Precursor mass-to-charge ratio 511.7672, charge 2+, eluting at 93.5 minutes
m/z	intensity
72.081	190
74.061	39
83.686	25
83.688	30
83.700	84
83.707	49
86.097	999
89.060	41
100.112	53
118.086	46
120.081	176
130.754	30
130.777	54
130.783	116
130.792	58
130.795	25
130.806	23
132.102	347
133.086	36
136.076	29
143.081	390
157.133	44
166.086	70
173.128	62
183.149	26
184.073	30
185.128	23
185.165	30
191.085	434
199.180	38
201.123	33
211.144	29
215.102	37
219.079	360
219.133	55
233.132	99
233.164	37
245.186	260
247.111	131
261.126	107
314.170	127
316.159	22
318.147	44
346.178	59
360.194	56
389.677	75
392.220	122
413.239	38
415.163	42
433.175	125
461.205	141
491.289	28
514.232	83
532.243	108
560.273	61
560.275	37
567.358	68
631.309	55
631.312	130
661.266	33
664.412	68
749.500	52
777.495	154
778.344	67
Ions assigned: imm(V) (72.081) | imm(L/I) (86.097) | y1 (132.102) | a2 (191.085) | VD internal (215.102) | b2 (219.079) | M[Oxidation]L-CO internal (233.132) | y2 (245.186) | VM[Oxidation] internal (247.111) | M[Oxidation]L internal (261.126) | VDV internal (314.170) | b3 (318.147) | VVM[Oxidation] internal (346.178) | VM[Oxidation]L internal (360.194) | y3 (392.220) | VDVV internal (413.239) | b4-H2O (415.163) | b4 (433.175) | DVVM[Oxidation] internal (461.205) | y4 (491.289) | b5-H2O (514.232) | b5 (532.243) | b6 (631.312) | b7 (778.344)
Candidate sequences:
1. SMVDVVM[Oxidation]LL: 0.99
Mods: oxidation on M7
Molecular formula: C44H79N9O14S2
Calculated mass: 1021.5188 Da
Matched intensity: 63%
Bond coverage: 7 of 8
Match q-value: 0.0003
Source protein: Large proline-rich protein BAG6 (BAG6, P46379)
Neutral mass: 1021.520 Da
Residues the ladder does not order: S1-M2

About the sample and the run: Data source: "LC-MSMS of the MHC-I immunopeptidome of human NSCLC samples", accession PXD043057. The sample was taken from Homo sapiens. Recorded for this sample: material: lung tumor tissue; clinical group: non-small cell lung carcinoma; extract: MHC class I immunoprecipitation (W6/32), eluted peptides. Proteolytic digestion was not part of the sample preparation. The mass spectrometer used for acquisition was orbitrap.